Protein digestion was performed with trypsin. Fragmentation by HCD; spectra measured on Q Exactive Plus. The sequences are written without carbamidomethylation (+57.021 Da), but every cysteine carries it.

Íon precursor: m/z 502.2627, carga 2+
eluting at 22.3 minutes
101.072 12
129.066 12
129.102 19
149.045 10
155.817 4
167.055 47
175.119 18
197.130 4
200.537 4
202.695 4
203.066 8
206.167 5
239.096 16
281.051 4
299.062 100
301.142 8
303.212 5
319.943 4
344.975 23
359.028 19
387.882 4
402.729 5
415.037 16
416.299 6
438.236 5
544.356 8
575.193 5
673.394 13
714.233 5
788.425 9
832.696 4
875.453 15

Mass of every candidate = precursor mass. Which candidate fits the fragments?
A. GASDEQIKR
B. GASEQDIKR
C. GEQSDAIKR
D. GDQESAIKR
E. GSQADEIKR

Candidate A.

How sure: secure
Labelled peaks: a2 (101.07), b2 (129.07), y1 (175.12), y2 (303.21), y3 (416.30), y7^2+ (438.24), y4 (544.36), y5 (673.39), y6 (788.43), y7 (875.45)